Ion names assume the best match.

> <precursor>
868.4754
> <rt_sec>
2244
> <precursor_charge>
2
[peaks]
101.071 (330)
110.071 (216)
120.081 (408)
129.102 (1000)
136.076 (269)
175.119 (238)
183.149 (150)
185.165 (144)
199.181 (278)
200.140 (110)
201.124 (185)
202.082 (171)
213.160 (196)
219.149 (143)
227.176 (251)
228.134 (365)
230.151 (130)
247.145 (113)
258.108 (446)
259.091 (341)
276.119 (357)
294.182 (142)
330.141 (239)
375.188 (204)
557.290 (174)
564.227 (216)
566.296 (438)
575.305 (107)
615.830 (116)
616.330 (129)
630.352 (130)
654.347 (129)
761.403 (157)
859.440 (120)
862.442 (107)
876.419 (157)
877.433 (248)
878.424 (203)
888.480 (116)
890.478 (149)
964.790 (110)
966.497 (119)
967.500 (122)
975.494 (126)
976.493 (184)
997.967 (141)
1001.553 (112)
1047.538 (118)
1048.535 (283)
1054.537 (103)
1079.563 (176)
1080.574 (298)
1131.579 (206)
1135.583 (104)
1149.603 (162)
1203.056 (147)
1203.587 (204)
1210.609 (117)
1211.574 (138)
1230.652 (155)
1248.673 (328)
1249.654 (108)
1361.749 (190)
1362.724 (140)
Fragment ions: 276.119: y2 +QE, 375.188: y3 +V, 227.176: b2 +IL, 890.478: b8, 1048.535: b10 +GT, 1149.603: b11 +T, 575.305: b11^2+, 1248.673: b12 +V, 1361.749: b13 +I, 258.108: y2-H2O, 259.091: y2-NH3, 1131.579: b11-H2O, 566.296: b11-H2O^2+, 1230.652: b12-H2O, 615.830: b12-H2O^2+, 616.330: b12-NH3^2+, 199.181: a2, 228.134: int. GLG, 101.071: Imm-Q, 120.081: Imm-F
What it could be: {"ILFDKCGLGTTVIVQE": "90%"}
Molecular formula: C78H130N18O24S | Monoisotopic mass: 1734.9226 Da | Precursor error: +7.9 ppm | Matched intensity: 40% | Backbone bonds with an ion: 7 of 15 | From protein: ErfK/YbiS/YcfS/YnhG family protein (Amuc_0515, B2UNY3) | Species: Akkermansia muciniphila
Looks chimeric with: KPGEEIPAGSLPLTYAVDMSTPVAR, charge 3, m/z 867.12; its peaks: 175.119: y1, 654.347: b6, 761.403: y7, 966.497: b10, 975.494: y9

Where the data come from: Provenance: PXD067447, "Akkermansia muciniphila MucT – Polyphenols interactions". Biological source: Akkermansia muciniphila ATCC BAA-835. Sample details: strain: MucT (ATCC BAA-835); material: cells; medium: basal medium; treatment: vehicle control; time: 12 h. Proteins were proteolysed with trypsin. Instrument: Orbitrap Exploris 480, HCD.